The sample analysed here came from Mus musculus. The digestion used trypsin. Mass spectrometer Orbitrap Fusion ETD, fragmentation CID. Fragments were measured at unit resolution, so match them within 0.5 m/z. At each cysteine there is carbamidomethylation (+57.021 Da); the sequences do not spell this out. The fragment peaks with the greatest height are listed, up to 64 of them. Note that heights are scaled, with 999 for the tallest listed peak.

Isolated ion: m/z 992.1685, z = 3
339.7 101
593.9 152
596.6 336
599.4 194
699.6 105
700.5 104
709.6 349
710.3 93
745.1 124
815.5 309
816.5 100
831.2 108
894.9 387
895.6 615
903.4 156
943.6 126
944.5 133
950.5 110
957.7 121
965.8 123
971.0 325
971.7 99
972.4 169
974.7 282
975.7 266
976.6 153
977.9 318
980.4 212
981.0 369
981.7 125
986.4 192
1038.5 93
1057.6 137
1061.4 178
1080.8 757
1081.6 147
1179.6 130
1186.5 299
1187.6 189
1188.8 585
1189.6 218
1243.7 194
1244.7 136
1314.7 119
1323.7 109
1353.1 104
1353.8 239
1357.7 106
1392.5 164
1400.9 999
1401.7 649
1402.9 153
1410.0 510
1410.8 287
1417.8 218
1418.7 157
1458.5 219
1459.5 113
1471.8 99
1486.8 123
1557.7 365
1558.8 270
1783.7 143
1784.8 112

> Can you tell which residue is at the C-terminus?
Arginine (R)

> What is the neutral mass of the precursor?
The expression (m/z − 1.00728) × 3 evaluates to 2973.484 Da.

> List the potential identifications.
RLSLESEGANEGATAAPELSALEEAFRR
Est. probability: 99%
Other contenders: -

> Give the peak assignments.
b27^2 = 1400.9, y21^2 = 1080.8, y23^2 = 1188.8, y27^2 = 1410.0, y17^2 = 894.9, b16 = 1557.7, y12^2 = 709.6, y10^2 = 596.6, b7 = 815.5, b11 = 1186.5, b16 isotope = 1558.8, y12 = 1417.8, b12 = 1243.7, b5 = 599.4, p-H2O^3 = 986.4, b11 isotope = 1187.6, y12 isotope = 1418.7, y7-NH3 = 903.4, b11^2 = 593.9, b18 = 1783.7, b10 = 1057.6, b12 isotope = 1244.7, y23-H2O^2 = 1179.6, b9 = 943.6, y13^2 = 745.1, b15 = 1486.8, b13 = 1314.7, b18 isotope = 1784.8, y18-H2O^2 = 950.5, y15^2 = 831.2, b14-H2O^2 = 699.6, y26^2 = 1353.1, y5^2 = 339.7, b7 isotope = 816.5, y13-NH3 = 1471.8

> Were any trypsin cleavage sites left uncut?
Cleavage did not occur after R1 and R27; the total is 2.